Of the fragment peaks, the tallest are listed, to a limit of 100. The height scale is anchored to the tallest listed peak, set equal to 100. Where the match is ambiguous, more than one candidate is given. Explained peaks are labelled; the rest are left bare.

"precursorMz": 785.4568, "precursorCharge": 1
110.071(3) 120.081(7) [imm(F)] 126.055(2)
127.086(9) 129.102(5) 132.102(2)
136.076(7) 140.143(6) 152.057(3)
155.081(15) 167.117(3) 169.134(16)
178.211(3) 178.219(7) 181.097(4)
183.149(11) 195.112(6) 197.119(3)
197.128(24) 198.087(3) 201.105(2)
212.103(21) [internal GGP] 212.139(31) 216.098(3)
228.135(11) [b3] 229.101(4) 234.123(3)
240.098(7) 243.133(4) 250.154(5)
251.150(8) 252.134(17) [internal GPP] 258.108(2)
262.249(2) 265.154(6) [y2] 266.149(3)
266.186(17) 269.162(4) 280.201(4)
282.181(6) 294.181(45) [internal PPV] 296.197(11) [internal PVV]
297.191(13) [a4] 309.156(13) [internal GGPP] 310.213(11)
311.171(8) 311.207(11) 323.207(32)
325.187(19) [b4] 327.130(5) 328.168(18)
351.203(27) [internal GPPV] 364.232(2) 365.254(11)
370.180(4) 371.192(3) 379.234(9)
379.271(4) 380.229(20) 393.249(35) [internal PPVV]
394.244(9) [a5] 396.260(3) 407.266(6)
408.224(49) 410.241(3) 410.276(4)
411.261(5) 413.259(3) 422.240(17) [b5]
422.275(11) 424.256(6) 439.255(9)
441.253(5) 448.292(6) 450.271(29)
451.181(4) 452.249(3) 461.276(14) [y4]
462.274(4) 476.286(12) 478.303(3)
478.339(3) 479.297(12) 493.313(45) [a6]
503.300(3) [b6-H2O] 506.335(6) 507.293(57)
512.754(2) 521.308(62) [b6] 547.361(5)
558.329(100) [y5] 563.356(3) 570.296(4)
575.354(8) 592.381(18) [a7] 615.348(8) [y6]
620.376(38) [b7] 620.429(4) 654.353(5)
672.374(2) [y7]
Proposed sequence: IGGPPVVF, near certain, 99%
PTMs: none | Molecular formula: C39H60N8O9 | Monoisotopic mass: 784.4483 Da | Bond coverage: 7 of 7 | Precursor neutral mass: 784.450 Da | Order taken from the database: none

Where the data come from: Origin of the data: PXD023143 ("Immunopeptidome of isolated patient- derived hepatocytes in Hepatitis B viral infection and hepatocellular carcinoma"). The sample was sourced from Homo sapiens. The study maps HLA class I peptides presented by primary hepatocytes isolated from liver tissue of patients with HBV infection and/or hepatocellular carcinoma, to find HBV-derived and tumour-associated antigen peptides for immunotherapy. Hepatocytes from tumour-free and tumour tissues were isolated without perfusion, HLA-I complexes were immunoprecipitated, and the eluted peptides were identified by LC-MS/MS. HLA-I immunoprecipitation from isolated hepatocytes; peptides eluted with 0.15% TFA, 10 kDa filtered, C18/HLB desalted; nanoLC (50 cm C18, 2 h gradient) on Orbitrap Fusion Lumos, positive mode, DDA with HCD fragmentation. Recorded for this sample: extract: HLA-I bound peptides (immunoprecipitation). The peptides went into the measurement without being digested by a protease. Instrument: Orbitrap Fusion Lumos; fragmentation: HCD.